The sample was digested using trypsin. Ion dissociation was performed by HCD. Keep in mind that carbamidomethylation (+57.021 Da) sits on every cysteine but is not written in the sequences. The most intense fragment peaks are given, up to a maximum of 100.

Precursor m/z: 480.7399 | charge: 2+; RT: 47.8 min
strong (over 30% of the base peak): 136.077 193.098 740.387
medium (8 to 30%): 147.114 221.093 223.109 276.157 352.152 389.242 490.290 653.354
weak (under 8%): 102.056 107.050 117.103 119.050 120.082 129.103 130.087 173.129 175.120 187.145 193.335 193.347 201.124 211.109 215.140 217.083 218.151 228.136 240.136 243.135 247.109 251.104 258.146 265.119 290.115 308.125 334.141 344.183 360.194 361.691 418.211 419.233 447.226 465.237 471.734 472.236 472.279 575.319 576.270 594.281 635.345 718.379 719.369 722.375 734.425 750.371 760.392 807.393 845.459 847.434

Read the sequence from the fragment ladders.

Precursor m/z = 480.7399, charge = 2+, neutral mass = 959.465 Da.

Reading from the C-terminal end, the y series starts at water plus a proton (19.018):
y1 147.114: +128.096 = K
y2 276.157: +129.043 = maybe E
y3 389.242: +113.085 = L/I
y4 490.290: +101.048 = T
y5 653.354: +163.064 = Y
y6 740.387: +87.033 = S
The last y ion falls 220.09 short of MH+, which corresponds to a gap that fits G + Y (order open)

b ions: N-terminus first, starting mass one proton (1.007):
b2 221.093: +220.086 = a gap that fits G + Y (order open)
b3 308.125: +87.032 = S

These singly charged ions give only part of the sequence: [gap 220.086]SYTL[gap 129.043]K. L stands for leucine or isoleucine, which have the same mass.

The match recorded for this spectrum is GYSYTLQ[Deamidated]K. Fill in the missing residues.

- GY: calculated 220.085, observed 220.086
- Q[Deamidated]: calculated 129.043, observed 129.043
Its calculated mass is 959.460 Da, and the precursor gives 959.465.

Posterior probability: 0.99
Marked peaks:
147.114  y1+
276.157  y2+
389.242  y3+
490.290  y4+
653.354  y5+
740.387  y6+
221.093  b2+
308.125  b3+
129.103  y1-H2O+
130.087  y1-NH3+
258.146  y2-H2O+
472.279  y4-H2O+
635.345  y5-H2O+
722.375  y6-H2O+
361.691  y6-H2O++
290.115  b3-H2O+
193.098  a2+
471.734  parent-H2O++
187.145  TL-CO internal
215.140  TL internal
223.109  YS-CO internal
243.135  LQ[Deamidated] internal
247.109  YT-H2O internal
251.104  YS internal
265.119  YT internal
334.141  SYT-H2O internal
344.183  TLQ[Deamidated] internal
352.152  SYT internal
465.237  SYTL internal
136.077  Imm-Y
472.236  parent-H2O++ isotope